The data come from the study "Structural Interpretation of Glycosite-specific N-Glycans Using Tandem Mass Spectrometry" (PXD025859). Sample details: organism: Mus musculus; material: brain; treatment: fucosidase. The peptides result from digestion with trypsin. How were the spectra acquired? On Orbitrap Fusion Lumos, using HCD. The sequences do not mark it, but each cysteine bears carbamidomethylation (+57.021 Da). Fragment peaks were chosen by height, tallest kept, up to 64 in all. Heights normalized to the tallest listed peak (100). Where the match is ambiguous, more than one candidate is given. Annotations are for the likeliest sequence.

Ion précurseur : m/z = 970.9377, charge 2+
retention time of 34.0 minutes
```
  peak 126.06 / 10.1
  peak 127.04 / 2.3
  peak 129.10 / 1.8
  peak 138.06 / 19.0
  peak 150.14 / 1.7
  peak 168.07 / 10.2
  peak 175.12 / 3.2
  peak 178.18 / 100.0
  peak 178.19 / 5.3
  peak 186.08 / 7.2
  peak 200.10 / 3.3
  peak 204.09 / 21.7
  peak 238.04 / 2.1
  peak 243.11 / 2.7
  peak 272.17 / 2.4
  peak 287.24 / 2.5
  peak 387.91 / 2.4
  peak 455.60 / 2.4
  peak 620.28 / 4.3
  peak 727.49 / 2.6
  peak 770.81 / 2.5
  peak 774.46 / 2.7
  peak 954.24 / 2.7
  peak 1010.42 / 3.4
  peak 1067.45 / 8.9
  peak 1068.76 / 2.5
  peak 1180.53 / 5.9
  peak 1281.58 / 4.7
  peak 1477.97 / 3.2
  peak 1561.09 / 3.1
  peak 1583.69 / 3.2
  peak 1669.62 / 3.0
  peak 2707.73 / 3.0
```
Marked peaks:
  175.12 y1
  272.17 y2
  620.28 y5
  1010.42 y9
  1067.45 y10
  1180.53 y11
  1281.58 y12
  1583.69 y15
  200.10 b2
Plausible peptides:
1. AQSASSQTLGSSTDCSTPR (0.99)
Calculated mass: 1939.8541 Da; Cleavages seen: 9 of 18; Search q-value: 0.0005; Organism: Mus musculus; Measured neutral mass: 1939.861 Da